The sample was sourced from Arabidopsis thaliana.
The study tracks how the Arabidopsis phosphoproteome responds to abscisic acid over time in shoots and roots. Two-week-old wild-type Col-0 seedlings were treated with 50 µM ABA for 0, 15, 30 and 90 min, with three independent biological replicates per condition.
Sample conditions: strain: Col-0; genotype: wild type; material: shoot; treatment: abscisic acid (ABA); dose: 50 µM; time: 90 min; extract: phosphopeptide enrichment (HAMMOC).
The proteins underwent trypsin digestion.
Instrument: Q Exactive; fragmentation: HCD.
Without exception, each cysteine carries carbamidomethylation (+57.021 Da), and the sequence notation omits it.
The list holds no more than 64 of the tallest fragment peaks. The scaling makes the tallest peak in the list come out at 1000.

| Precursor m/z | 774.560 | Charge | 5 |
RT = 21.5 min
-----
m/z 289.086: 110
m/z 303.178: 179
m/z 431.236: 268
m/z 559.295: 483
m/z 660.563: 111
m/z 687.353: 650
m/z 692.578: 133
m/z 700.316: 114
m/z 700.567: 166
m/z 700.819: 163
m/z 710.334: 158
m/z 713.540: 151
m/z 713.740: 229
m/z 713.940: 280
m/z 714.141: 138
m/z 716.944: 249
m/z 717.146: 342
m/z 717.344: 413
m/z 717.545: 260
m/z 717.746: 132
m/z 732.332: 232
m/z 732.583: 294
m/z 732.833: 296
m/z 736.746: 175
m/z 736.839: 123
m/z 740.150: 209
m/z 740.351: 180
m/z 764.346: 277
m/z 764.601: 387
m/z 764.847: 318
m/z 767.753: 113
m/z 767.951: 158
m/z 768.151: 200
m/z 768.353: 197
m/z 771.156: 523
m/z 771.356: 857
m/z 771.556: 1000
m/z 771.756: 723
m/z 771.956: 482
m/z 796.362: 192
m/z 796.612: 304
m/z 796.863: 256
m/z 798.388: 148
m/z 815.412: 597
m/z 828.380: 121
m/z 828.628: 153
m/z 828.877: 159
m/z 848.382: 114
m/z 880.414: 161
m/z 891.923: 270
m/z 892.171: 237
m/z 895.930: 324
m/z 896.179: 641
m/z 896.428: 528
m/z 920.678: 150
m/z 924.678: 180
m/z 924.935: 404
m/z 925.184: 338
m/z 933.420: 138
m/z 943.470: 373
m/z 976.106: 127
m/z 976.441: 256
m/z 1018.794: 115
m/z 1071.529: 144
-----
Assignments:
- 303.178: y2 +QR
- 431.236: y3 +Q
- 559.295: y4 +Q
- 687.353: y5 +Q
- 815.412: y6 +Q
- 943.470: y7 +Q
- 1071.529: y8 +Q
- 716.944: y28^5
- 289.086: b2 +(+42.01)-MD
- 933.420: b22^3
- 976.106: b23^3 +Q
- 1018.794: b24^3 +Q
- 798.388: y6-NH3
- 771.156: p-NH3^5
- 717.146: y28^5+i
- 717.344: y28^5+2i
- 717.545: y28^5+3i
- 771.356: p-NH3^5+i
- 771.556: p-NH3^5+2i
- 771.756: p-NH3^5+3i
- 976.441: b23^3+i
Plausible peptides:
1. (+42.01)-MDPNESHHHHQQQQLHHLHQQQQQQQQQQR | 90%
Calculated monoisotopic mass: 3867.7606 Da | Explained intensity: 44% | Backbone bonds with an ion: 8 of 29 | Precursor neutral mass: 3867.764 Da | Order not shown by the fragments: M1-D2, P3-Q22, Q29-R30